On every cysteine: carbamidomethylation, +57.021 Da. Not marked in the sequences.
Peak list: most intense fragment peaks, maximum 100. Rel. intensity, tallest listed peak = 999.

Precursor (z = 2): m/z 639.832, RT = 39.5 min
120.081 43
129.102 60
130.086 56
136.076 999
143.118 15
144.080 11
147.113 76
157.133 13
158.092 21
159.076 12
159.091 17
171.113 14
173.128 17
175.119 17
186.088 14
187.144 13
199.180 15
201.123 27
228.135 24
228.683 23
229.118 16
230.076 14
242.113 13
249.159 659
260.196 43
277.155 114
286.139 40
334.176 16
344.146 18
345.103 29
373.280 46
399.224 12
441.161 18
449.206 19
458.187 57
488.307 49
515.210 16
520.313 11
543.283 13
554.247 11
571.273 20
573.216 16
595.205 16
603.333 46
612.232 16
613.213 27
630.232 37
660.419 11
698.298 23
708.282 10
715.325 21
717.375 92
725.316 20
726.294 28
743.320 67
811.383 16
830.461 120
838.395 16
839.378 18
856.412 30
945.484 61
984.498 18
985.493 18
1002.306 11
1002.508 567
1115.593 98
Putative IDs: {"YLGDLNDDLLK": "99%"}
PTMs: none | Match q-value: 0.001 | Observed mass: 1277.649 Da
Interpreted peaks: 129.102 -> y1-18 | 130.086 -> y1-17 | 136.076 -> immonium Y | 143.118 -> int(LG-28) | 147.113 -> y1 | 171.113 -> int(LG) | 201.123 -> int(DL-28) | 228.135 -> int(LN) | 229.118 -> int(DL) | 230.076 -> int(ND) | 249.159 -> a2 | 260.196 -> y2 | 277.155 -> b2 | 286.139 -> int(LGD) | 334.176 -> b3 | 344.146 -> int(DDL) | 345.103 -> int(NDD) | 373.280 -> y3 | 399.224 -> int(LGDL) | 449.206 -> b4 | 458.187 -> int(DLND) | 488.307 -> y4 | 603.333 -> y5 | 717.375 -> y6 | 830.461 -> y7 | 945.484 -> y8 | 984.498 -> y9-18 | 985.493 -> y9-18 isotope | 1002.508 -> y9 | 1115.593 -> y10

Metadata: Peptides were generated by digestion with trypsin. Spectra from Q Exactive HF, fragmentation method HCD.